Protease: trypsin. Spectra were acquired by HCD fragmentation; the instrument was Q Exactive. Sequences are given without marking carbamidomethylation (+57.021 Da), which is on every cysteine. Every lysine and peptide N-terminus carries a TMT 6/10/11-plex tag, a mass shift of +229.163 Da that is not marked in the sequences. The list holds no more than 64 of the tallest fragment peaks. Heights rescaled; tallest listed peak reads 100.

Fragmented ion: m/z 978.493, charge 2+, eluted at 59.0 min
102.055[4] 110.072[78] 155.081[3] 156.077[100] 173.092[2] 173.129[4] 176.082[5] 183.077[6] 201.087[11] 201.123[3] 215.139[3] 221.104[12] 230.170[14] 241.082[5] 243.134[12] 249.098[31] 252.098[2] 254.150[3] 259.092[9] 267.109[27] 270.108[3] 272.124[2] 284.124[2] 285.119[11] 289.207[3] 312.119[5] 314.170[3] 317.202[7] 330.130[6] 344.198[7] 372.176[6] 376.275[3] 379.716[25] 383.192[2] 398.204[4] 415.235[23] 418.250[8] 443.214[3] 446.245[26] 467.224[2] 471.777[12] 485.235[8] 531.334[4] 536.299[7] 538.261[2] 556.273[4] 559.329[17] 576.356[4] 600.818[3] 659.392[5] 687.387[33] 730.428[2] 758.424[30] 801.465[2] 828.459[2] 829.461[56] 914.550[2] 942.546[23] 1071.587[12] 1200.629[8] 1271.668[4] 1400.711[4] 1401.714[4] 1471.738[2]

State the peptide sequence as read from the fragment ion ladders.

Precursor (2+) at m/z 978.493: neutral mass 1954.971 Da.

y ions read from the C-terminal end; the starting point is water plus a proton (19.018):
y1 156.077: +137.059 = H
y2 285.119: +129.042 = E
y3 398.204: +113.085 = L/I
y4 485.235: +87.031 = S
y5 556.273: +71.038 = A
The last y ion falls 1399.71 short of MH+, which corresponds to an unread stretch

b ions, from the N-terminus, starting at a proton (1.007):
b1 317.202: +316.195 = S with the terminal +229.16
b2 446.245: +129.043 = E
b3 559.329: +113.084 = L/I
b4 687.387: +128.058 = Q
b5 758.424: +71.037 = A
b6 829.461: +71.037 = A
b7 942.546: +113.085 = L/I
b8 1071.587: +129.041 = E
b9 1200.629: +129.042 = E
b10 1271.668: +71.039 = A
b11 1400.711: +129.043 = E
b12 1471.738: +71.027 = A

The matched sequence, SELQAALEEAEASLEH, has a theoretical mass of 1954.969 Da. The steps do not tell L from I, so the letters chosen there are not shown by the ladders.

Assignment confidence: 99%
Ion assignments: 156.077 is y1, 285.119 is y2, 398.204 is y3, 485.235 is y4, 556.273 is y5, 317.202 is b1, 446.245 is b2, 559.329 is b3, 687.387 is b4, 758.424 is b5, 829.461 is b6, 942.546 is b7, 1071.587 is b8, 1200.629 is b9, 1271.668 is b10, 1400.711 is b11, 1471.738 is b12, 267.109 is y2-H2O, 467.224 is y4-H2O, 538.261 is y5-H2O, 289.207 is a1, 418.250 is a2, 531.334 is a3, 659.392 is a4, 730.428 is a5, 801.465 is a6, 914.550 is a7, 173.092 is internal EA-CO, 173.129 is internal SL-CO, 183.077 is internal EA-H2O, 201.087 is internal EA, 201.123 is internal SL, 215.139 is internal EL-CO, 241.082 is internal EE-H2O, 243.134 is internal EL, 259.092 is internal EE, 272.124 is internal AEA, 312.119 is internal EEA-H2O, 314.170 is internal ALE, 330.130 is internal EEA, 372.176 is internal LEE, 443.214 is internal ALEE, 102.055 is Imm-E, 110.072 is Imm-H, 230.170 is whole tag, 1401.714 is b11 iso1